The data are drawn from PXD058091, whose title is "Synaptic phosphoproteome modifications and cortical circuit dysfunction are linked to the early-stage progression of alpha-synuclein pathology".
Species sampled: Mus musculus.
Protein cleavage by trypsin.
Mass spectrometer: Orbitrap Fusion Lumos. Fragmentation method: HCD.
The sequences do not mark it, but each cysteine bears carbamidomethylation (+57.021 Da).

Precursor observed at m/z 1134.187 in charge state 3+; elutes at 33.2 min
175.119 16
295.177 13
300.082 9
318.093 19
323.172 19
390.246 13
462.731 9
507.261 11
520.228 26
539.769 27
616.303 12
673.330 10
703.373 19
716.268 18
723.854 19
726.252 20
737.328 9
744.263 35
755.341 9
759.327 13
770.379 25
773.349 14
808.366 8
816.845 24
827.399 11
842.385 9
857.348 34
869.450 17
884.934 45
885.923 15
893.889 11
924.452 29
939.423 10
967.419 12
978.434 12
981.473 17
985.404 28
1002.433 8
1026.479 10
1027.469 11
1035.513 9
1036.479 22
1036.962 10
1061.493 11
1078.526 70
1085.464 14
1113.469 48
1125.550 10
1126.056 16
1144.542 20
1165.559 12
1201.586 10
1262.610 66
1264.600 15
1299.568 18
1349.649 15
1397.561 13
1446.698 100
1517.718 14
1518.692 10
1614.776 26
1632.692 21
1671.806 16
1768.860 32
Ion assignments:
175.119  y1
616.303  y6
673.330  y7
770.379  y8
827.399  y9
924.452  y10
462.731  y10^2+
981.473  y11
1078.526  y12
539.769  y12^2+
1165.559  y13
1262.610  y14
1349.649  y15
1446.698  y16
723.854  y16^2+
1614.776  y18
1671.806  y19
1768.860  y20
884.934  y20^2+
1144.542  y26^2+
318.093  b3
744.263  b7
857.348  b8
985.404  b9
1113.469  b10
1632.692  b16
816.845  b16^2+
893.889  b18^2+
1061.493  y12-NH3
300.082  b3-H2O
726.252  b7-H2O
716.268  a7
1085.464  a10
323.172  internal PGPA
520.228  internal PGGHGN
Possible identities:
1. DSDMASHIQQPGGHGNPGPAPSPSPGPGPGPGASER (prob. 99%)
Elemental formula: C141H214N46O51S | Theoretical neutral mass: 3399.5287 Da | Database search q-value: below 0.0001 | Protein: Asc-type amino acid transporter 1 (Slc7a10, P63115) | Position in protein: 4-39 | Organism: Mus musculus | Measured neutral mass: 3399.539 Da | Order taken from the database: D1-D3, M4-H7, P11-N16, P19-A20, P31-E35